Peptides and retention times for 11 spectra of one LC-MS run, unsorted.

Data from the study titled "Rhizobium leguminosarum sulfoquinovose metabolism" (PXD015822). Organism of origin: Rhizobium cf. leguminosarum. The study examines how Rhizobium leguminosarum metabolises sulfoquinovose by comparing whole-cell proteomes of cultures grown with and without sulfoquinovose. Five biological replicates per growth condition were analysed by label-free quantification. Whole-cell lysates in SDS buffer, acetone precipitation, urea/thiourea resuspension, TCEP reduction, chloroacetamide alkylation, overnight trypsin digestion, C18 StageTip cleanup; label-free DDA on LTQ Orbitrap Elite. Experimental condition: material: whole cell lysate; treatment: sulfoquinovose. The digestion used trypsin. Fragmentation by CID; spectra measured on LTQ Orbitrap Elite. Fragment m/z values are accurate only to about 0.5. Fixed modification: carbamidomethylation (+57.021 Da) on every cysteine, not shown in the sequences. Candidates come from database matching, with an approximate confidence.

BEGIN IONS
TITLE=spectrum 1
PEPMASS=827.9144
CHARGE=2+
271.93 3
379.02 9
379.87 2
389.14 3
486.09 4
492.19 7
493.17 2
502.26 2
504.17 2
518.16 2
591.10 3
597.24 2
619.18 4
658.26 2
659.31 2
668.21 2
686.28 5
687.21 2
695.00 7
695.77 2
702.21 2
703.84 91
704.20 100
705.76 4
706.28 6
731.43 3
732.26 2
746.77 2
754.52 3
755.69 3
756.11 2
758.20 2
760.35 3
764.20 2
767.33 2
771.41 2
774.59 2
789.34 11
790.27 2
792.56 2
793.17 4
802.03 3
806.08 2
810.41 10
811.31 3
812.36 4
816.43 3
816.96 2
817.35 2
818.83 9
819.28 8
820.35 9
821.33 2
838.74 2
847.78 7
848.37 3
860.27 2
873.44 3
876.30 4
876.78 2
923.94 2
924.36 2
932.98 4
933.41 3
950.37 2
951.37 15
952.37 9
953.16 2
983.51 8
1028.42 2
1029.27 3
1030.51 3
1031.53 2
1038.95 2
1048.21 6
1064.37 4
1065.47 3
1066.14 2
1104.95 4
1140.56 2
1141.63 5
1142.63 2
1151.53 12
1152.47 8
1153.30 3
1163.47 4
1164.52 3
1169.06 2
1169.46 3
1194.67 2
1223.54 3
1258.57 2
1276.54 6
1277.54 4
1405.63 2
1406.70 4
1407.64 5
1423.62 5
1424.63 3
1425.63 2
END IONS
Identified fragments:
mz,ion
379.02,y3
492.19,y4
820.35,y7
951.37,y8
1151.53,y10
703.84,y13²⁺
504.17,b5
591.10,b6
704.20,b7
950.37,b9
1163.47,b11
1276.54,b12
1423.62,b13
933.41,y8-H2O
486.09,b5-H2O
686.28,b7-H2O
1258.57,b12-H2O
1405.63,b13-H2O
818.83,prec-H2O²⁺
379.87,y3 isotope
493.17,y4 isotope
687.21,b7-H2O isotope
821.33,y7 isotope
952.37,y8 isotope
1152.47,y10 isotope
1164.52,b11 isotope
1277.54,b12 isotope
1424.63,b13 isotope
Top candidate: FTPSASLMDNVLFGR
How sure: 99%
Close rivals: none in contention
RT (min): 96.5

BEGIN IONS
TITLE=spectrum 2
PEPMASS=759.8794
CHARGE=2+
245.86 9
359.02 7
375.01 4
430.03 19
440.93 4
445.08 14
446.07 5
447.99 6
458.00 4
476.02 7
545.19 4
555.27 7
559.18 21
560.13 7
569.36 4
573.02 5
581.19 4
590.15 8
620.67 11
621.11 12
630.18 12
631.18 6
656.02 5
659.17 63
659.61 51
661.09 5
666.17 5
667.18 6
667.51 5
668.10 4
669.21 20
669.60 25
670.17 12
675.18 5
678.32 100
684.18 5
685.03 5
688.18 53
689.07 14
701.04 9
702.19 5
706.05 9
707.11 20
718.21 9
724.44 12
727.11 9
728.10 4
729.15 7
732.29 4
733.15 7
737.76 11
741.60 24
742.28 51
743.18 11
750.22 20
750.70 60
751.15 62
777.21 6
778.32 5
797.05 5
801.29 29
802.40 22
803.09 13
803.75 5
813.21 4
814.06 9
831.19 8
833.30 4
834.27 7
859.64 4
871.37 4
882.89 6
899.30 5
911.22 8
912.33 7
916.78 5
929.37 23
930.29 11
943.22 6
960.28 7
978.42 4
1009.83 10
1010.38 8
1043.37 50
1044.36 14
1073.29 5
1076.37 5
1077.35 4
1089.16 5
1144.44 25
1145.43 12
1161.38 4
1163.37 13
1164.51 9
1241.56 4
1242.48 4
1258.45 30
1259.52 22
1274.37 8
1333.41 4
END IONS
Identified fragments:
mz,ion
245.86,y2
359.02,y3
430.03,y4
559.18,y5
688.18,y6
801.29,y7
929.37,y8
1043.37,y9
1144.44,y10
1258.45,y11
630.18,y11²⁺
678.32,y12²⁺
375.01,b3
476.02,b4
590.15,b5
718.21,b6
831.19,b7
960.28,b8
620.67,y11-H2O²⁺
669.21,y12-H2O²⁺
458.00,b4-H2O
573.02,b5-NH3
813.21,b7-H2O
943.22,b8-NH3
447.99,a4
751.15,prec-H2O²⁺
560.13,y5 isotope
689.07,y6 isotope
930.29,y8 isotope
1044.36,y9 isotope
1145.43,y10 isotope
1259.52,y11 isotope
Top candidate: YPNTNQIEEALAR
How sure: 99%
Close rivals: none in contention
RT (min): 61.5

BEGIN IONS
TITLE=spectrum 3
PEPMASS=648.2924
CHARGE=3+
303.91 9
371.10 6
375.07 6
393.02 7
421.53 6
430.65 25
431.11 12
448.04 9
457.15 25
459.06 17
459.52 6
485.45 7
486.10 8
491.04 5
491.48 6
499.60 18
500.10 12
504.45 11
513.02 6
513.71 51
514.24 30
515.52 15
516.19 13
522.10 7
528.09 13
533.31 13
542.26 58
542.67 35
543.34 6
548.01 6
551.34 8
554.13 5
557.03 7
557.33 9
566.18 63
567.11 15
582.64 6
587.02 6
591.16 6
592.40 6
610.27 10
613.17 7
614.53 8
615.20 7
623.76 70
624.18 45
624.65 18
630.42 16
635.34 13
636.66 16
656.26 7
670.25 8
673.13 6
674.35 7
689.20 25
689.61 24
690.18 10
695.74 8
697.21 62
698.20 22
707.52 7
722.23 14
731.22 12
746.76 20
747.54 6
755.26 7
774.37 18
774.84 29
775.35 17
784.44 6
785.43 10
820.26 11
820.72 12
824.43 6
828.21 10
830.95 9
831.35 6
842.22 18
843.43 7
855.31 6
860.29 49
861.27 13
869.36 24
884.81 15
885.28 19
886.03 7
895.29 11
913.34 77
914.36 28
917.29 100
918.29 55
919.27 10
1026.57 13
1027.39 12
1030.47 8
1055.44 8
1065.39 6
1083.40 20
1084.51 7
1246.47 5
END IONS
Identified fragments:
mz,ion
566.18,y4
697.21,y5
860.29,y6
430.65,y6²⁺
917.29,y7
1030.47,y8
515.52,y8²⁺
551.34,y9²⁺
656.26,b5
913.34,b8
457.15,b8²⁺
513.71,b9²⁺
1083.40,b10
542.26,b10²⁺
1246.47,b11
623.76,b11²⁺
689.20,b12²⁺
746.76,b13²⁺
820.26,b14²⁺
885.28,b15²⁺
635.34,y11-H2O²⁺
895.29,b8-H2O
1065.39,b10-H2O
533.31,b10-H2O²⁺
842.22,b7 or y6-H2O
567.11,y4 isotope
698.20,y5 isotope
861.27,y6 isotope
914.36,b8 isotope
918.29,y7 isotope
1084.51,b10 isotope
Top candidate: EHFEIGEALGYMDFER
How sure: 99%
Close rivals: none in contention
RT (min): 87.5

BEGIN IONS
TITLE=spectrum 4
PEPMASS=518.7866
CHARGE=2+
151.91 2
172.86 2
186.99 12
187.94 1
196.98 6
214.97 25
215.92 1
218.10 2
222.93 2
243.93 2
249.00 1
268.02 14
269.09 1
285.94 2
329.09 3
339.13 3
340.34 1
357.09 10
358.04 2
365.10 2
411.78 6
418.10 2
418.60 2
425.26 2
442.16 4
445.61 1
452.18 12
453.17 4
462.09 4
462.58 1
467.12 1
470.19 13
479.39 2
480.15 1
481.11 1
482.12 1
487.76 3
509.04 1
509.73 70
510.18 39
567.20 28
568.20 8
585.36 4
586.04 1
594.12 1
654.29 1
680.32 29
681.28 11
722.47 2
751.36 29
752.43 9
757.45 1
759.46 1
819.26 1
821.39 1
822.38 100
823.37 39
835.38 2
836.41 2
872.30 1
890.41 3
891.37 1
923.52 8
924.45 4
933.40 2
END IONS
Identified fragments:
mz,ion
218.10,y2
452.18,y4
567.20,y5
680.32,y6
751.36,y7
822.38,y8
411.78,y8²⁺
923.52,y9
462.09,y9²⁺
214.97,b2
357.09,b4
470.19,b5
585.36,b6
890.41,b9
196.98,b2-H2O
268.02,b3-H2O
339.13,b4-H2O
186.99,a2
329.09,a4
442.16,a5
509.73,prec-H2O²⁺
358.04,b4 isotope
453.17,y4 isotope
568.20,y5 isotope
681.28,y6 isotope
752.43,y7 isotope
823.37,y8 isotope
891.37,b9 isotope
924.45,y9 isotope
Top candidate: LTAALDSFAK
How sure: 99%
Close rivals: none in contention
RT (min): 49.8

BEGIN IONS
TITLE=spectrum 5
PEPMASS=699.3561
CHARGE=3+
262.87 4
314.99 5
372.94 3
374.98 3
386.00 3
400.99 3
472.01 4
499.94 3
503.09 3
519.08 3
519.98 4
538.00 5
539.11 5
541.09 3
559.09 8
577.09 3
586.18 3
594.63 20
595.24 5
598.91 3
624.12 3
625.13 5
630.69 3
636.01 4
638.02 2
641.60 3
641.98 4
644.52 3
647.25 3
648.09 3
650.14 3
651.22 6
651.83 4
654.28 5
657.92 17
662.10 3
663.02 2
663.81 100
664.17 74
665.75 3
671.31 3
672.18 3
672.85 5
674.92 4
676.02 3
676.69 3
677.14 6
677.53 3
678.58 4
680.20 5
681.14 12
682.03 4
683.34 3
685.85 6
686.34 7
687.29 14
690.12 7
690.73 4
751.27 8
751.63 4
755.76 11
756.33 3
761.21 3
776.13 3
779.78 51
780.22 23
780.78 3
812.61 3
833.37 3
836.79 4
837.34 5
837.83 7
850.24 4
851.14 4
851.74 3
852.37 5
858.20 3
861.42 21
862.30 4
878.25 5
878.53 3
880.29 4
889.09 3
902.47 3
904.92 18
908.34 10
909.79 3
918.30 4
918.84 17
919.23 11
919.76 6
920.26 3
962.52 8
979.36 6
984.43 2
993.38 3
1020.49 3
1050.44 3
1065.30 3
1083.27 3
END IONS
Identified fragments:
mz,ion
902.47,y8
559.09,y10²⁺
594.63,y11²⁺
751.27,y14²⁺
780.22,y15²⁺
861.42,y16²⁺
904.92,y17²⁺
962.52,y18²⁺
595.24,b6
908.34,b9
979.36,b10
Top candidate: GDDSYGISLATNHLIGLGHR
How sure: 99%
Close rivals: none in contention
RT (min): 67.6

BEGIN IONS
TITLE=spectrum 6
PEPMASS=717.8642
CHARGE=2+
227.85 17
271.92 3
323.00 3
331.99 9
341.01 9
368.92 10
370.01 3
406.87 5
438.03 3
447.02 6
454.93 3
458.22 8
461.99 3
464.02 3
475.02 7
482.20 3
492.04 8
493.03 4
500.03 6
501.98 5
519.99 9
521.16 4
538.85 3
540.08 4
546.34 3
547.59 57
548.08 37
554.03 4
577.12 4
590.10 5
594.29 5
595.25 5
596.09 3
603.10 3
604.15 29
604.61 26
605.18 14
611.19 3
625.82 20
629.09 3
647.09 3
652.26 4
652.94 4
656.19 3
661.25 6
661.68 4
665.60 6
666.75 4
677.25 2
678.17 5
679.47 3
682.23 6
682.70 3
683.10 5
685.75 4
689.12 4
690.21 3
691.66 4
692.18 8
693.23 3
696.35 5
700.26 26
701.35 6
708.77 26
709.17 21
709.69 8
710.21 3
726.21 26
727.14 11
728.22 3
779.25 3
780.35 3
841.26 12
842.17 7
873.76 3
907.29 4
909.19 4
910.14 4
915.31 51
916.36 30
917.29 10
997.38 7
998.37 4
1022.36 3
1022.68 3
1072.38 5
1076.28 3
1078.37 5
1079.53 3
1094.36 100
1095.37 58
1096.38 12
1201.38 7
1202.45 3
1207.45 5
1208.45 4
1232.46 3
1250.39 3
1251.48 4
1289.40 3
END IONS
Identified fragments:
mz,ion
500.03,y4
629.09,y5
726.21,y6
841.26,y7
997.38,y9
1094.36,y10
547.59,y10²⁺
1207.45,y11
604.15,y11²⁺
227.85,b2
341.01,b3
438.03,b4
594.29,b6
1072.38,b10
1201.38,b11
611.19,y5-H2O
1076.28,y10-H2O
323.00,b3-H2O
577.12,b6-NH3
692.18,b7-NH3
708.77,prec-H2O²⁺
693.23,b7-NH3 isotope
727.14,y6 isotope
842.17,y7 isotope
998.37,y9 isotope
1095.37,y10 isotope
1202.45,b11 isotope
1208.45,y11 isotope
Top candidate: LNLPGVDPEHESK
How sure: 99%
Close rivals: none in contention
RT (min): 41.0

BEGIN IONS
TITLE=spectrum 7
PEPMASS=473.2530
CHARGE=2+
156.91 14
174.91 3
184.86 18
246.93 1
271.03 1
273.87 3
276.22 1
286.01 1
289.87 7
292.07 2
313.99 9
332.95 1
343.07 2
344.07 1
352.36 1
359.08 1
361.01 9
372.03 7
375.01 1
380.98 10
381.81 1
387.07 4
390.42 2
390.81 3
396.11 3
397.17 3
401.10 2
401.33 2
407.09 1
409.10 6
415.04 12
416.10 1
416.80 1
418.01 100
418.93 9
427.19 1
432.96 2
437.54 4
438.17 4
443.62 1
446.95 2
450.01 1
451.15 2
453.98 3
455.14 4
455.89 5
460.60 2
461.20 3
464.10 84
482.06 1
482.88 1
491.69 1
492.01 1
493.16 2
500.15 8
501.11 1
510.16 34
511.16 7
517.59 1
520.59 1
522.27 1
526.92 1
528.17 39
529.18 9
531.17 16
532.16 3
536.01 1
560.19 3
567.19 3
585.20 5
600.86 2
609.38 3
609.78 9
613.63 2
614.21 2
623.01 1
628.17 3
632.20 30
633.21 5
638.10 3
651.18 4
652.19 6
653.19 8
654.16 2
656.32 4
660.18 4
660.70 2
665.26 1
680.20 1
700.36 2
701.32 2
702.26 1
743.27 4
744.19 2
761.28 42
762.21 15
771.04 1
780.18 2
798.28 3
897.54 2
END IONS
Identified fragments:
mz,ion
174.91,y1
289.87,y2
361.01,y3
418.01,y4
531.17,y5
632.20,y6
761.28,y7
380.98,y7²⁺
437.54,y8²⁺
184.86,b2
313.99,b3
415.04,b4
528.17,b5
585.20,b6
656.32,b7
510.16,b5-H2O
567.19,b6-H2O
638.10,b7-H2O
387.07,a4
500.15,a5
628.17,a7
156.91,y1-H2O or a2
464.10,prec-H2O²⁺
416.10,b4 isotope
418.93,y4 isotope
511.16,b5-H2O isotope
529.18,b5 isotope
532.16,y5 isotope
633.21,y6 isotope
762.21,y7 isotope
Top candidate: ALETIGADR
How sure: 99%
Close rivals: none in contention
RT (min): 27.1

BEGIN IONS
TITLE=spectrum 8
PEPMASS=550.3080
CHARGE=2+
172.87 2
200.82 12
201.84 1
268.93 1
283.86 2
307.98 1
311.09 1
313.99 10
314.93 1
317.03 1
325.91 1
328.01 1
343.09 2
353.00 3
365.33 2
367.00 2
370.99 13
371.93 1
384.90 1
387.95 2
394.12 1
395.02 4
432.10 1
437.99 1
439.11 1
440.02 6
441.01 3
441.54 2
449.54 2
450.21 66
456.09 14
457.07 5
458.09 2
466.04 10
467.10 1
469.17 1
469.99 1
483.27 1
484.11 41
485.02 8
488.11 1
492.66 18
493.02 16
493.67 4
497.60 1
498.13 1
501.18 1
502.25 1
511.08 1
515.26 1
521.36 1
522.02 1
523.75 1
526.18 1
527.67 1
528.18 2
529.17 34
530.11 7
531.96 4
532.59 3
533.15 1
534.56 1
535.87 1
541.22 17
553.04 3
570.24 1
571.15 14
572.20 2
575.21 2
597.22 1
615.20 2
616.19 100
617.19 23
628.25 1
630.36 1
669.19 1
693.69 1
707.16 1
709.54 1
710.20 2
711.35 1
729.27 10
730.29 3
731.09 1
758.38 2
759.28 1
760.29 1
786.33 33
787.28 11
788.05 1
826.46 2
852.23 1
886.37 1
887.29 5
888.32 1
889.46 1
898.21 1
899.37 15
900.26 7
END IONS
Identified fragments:
mz,ion
529.17,y5
616.19,y6
729.27,y7
786.33,y8
899.37,y9
450.21,y9²⁺
200.82,b2
313.99,b3
370.99,b4
484.11,b5
571.15,b6
353.00,b4-H2O
466.04,b5-H2O
553.04,b6-H2O
172.87,a2
456.09,a5
541.22,prec-H2O²⁺
371.93,b4 isotope
467.10,b5-H2O isotope
485.02,b5 isotope
530.11,y5 isotope
572.20,b6 isotope
617.19,y6 isotope
730.29,y7 isotope
787.28,y8 isotope
900.26,y9 isotope
Top candidate: AELGISPGTVR
How sure: 99%
Close rivals: none in contention
RT (min): 39.3

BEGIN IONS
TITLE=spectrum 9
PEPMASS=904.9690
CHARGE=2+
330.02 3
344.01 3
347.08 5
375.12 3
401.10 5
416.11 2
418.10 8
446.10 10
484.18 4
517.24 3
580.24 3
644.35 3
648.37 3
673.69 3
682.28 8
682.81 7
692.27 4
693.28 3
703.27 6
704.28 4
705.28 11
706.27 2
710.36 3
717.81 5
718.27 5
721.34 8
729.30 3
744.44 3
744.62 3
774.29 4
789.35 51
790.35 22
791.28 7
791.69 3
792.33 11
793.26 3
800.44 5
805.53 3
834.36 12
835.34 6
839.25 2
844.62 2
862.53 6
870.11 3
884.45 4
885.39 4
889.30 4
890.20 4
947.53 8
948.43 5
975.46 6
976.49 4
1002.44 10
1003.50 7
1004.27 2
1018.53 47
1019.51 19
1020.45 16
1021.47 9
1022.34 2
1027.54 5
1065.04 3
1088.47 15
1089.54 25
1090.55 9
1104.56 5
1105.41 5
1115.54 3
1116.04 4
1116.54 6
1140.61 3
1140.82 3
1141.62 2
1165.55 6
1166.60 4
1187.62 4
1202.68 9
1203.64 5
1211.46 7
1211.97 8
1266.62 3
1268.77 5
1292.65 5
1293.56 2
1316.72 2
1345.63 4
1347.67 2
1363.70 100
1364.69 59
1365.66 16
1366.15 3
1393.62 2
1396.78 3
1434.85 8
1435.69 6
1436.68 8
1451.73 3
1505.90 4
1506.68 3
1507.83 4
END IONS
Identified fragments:
mz,ion
416.11,y4
517.24,y5
648.37,y6
705.28,y7
834.36,y8
1018.53,y10
1165.55,y11
1266.62,y12
1363.70,y13
1434.85,y14
1505.90,y15
375.12,b4
446.10,b5
644.35,b7
862.53,b9
975.46,b10
1104.56,b11
1292.65,b13
1393.62,b14
1345.63,y13-H2O
418.10,a5
706.27,y7 isotope
835.34,y8 isotope
976.49,b10 isotope
1019.51,y10 isotope
1105.41,b11 isotope
1166.60,y11 isotope
1293.56,b13 isotope
1364.69,y13 isotope
1435.69,y14 isotope
Top candidate: FGVAAPTFAIEGMTLAGR
How sure: 99%
Close rivals: none in contention
RT (min): 98.7

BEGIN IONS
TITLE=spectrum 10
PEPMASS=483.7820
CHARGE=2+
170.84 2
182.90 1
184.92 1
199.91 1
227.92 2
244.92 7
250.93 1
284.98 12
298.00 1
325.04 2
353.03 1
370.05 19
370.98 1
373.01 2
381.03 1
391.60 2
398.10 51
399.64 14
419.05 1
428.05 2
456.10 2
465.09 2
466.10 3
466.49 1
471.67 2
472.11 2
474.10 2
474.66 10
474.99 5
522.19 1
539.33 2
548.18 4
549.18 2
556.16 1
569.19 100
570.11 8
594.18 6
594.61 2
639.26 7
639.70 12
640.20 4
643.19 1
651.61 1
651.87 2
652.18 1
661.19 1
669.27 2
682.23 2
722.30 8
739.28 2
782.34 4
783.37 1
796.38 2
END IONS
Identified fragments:
mz,ion
244.92,y2
373.01,y3
569.19,y5
682.23,y6
284.98,b3
398.10,b4
594.18,b6
722.30,b7
370.05,a4
474.66,prec-H2O²⁺
570.11,y5 isotope
Top candidate: GLNIPVKPE
How sure: 95%
Close rivals: none in contention
RT (min): 45.9

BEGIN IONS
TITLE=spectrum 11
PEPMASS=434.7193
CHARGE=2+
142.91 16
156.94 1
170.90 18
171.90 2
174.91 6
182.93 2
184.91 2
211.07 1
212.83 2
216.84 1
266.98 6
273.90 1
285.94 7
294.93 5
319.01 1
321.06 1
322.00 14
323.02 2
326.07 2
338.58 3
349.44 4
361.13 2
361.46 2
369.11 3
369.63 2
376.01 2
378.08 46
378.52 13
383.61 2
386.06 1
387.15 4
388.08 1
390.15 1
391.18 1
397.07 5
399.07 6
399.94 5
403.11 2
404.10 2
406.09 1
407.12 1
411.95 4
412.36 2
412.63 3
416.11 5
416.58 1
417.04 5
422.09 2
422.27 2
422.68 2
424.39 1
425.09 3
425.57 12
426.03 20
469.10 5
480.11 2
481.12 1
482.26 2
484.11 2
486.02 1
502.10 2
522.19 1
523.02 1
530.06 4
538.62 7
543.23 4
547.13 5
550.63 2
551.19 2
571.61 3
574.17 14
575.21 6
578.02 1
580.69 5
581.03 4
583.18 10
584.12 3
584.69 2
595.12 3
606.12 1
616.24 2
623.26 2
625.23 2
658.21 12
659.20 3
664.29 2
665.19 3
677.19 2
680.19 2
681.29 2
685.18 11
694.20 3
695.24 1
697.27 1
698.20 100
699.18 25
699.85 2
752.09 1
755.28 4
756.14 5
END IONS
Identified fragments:
mz,ion
174.91,y1
322.00,y2
469.10,y3
583.18,y4
698.20,y5
170.90,b2
285.94,b3
547.13,b5
694.20,b6
530.06,b5-NH3
142.91,a2
425.57,prec-H2O²⁺
584.12,y4 isotope
695.24,b6 isotope
699.18,y5 isotope
Top candidate: AVDNFFR
How sure: 99%
Close rivals: none in contention
RT (min): 43.6